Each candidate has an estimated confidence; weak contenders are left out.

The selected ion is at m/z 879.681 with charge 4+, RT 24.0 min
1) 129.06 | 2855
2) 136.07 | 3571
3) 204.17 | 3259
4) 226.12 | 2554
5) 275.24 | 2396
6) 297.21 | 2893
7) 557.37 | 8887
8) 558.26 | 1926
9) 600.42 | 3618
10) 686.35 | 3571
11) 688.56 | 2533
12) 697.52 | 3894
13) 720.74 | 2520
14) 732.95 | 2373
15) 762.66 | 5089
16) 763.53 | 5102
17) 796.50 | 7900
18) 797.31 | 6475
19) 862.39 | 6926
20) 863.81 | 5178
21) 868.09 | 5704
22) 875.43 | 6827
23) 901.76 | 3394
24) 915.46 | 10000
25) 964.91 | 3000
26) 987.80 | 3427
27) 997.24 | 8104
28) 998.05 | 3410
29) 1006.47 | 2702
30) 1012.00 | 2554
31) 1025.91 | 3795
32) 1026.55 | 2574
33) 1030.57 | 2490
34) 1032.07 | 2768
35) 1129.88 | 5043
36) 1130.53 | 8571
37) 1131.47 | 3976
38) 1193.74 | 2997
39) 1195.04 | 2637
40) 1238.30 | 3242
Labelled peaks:
- 129.06: b2
- 204.17: y2
- 226.12: b3
- 275.24: y3
- 297.21: b4
- 557.37: y7
- 558.26: y7 iso1
- 686.35: y8
- 697.52: b19^3
- 763.53: b14^2
- 875.43: precursor-H2O^4
- 901.76: b25^3
- 915.46: y10
- 997.24: b18^2
- 1012.00: y29^3
- 1026.55: y11-NH3
- 1129.88: b21^2 or y32^3
- 1130.53: y12
- 1131.47: y12 iso1
- 1193.74: b22^2
Likeliest peptide: AGPAWM(+15.99)VTRSEGHEEKPLPPAQSQTQEGGPAAGK
Estimated confidence: 0.90
Mods: oxidation on M6; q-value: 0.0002; Protein: Microtubule-associated protein 6 (Map6, Q7TSJ2)

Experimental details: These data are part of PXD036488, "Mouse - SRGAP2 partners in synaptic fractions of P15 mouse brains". Origin (species): Mus musculus. Experimental condition: strain: Swiss; material: brain synaptic membrane fraction; time: postnatal day 15; extract: co-immunoprecipitation, on-bead tryptic digest. Digestion protease: trypsin. Acquisition: HCD on Orbitrap Fusion. Expect fragment mass errors of up to 0.5 m/z.